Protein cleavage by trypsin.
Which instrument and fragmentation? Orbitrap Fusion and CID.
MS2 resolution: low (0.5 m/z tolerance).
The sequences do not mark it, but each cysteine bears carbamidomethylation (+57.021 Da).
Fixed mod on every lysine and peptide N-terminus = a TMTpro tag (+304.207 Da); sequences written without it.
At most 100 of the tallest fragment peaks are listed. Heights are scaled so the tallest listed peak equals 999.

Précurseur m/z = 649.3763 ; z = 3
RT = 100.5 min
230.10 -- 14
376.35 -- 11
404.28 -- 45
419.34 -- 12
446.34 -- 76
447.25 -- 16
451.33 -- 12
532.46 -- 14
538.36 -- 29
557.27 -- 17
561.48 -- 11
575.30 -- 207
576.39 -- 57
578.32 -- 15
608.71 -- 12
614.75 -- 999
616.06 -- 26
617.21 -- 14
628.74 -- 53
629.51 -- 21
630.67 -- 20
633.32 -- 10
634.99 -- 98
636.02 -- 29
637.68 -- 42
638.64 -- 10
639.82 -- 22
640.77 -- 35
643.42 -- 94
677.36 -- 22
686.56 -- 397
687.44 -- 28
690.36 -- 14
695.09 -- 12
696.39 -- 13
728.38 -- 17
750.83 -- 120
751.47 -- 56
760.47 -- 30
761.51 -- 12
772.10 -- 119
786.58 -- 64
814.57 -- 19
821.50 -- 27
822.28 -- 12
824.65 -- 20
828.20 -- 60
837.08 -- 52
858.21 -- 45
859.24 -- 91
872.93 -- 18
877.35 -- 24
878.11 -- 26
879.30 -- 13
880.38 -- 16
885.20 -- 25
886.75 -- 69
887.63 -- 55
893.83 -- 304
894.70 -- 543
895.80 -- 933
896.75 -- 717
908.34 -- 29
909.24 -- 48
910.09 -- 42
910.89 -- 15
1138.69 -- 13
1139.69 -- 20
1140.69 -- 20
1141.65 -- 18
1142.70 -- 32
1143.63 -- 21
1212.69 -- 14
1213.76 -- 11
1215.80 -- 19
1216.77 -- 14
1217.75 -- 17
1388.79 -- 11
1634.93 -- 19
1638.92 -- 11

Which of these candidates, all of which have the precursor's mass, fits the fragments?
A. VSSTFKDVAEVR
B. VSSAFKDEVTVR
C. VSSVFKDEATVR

C fits best. A count of matched b and y ions gives 8 for A, 8 for B and 17 for C.

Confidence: confident
Fragment assignments: 404.28 b1 | 446.34 y4 | 447.25 y4 isotope | 575.30 y5 | 576.39 y5 isotope | 634.99 y8^2 | 643.42 prec-H2O^3 | 686.56 b7^2 | 750.83 b8^2 | 772.10 y11^2 | 786.58 b9^2 | 828.20 b10-H2O^2 | 837.08 b10^2 | 886.75 b11^2